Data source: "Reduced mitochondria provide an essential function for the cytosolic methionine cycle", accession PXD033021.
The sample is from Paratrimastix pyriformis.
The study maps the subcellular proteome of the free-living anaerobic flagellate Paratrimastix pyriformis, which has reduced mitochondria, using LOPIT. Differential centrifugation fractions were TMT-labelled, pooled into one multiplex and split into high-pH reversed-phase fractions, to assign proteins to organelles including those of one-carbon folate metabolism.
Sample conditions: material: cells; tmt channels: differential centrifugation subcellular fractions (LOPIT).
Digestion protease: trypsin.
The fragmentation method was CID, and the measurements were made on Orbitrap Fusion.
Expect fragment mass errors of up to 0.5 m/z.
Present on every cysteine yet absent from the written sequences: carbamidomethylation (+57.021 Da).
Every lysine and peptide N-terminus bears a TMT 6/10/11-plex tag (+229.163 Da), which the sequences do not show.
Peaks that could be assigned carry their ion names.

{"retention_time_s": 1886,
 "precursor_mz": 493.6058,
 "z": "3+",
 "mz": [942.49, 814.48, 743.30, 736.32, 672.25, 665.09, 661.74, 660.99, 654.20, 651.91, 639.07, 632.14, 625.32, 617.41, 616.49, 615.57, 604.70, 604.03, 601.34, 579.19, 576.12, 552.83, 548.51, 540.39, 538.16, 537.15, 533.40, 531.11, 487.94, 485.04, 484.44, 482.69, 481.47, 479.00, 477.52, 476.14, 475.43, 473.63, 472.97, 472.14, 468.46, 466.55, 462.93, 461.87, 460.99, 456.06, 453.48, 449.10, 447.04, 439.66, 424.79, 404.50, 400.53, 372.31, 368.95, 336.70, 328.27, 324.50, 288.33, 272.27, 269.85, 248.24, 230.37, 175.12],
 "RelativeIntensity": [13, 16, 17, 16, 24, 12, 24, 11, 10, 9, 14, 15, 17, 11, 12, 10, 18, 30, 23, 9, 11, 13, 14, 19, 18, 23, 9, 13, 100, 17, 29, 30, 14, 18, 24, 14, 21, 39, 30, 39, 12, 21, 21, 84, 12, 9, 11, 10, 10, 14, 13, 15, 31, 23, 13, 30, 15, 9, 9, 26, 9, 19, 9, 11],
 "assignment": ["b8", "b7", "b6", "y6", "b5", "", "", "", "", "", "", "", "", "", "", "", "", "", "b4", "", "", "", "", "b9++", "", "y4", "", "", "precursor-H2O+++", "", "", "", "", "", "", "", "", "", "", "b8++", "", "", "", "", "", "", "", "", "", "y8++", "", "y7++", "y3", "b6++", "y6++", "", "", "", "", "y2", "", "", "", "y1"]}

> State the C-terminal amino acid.
That is arginine (R).

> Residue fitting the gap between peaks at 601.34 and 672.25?
Taking the difference yields 70.91, in agreement with alanine (A), residue mass 71.04.

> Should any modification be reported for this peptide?
No, none.

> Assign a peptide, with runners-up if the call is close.
SVGQAAAQHQPR
Probability correct: 0.99
Could also be: -

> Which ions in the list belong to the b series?
b4, b5, b6, b7, b8 and b9.

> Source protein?
NAD-dependent epimerase/dehydratase family protein (PAPYR_2414, A0ABQ8USP5), residues 5642 to 5653.

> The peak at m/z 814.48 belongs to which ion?
m/z 814.48 is due to b7, that is, the first 7 residues (SVGQAAA), charge 1+.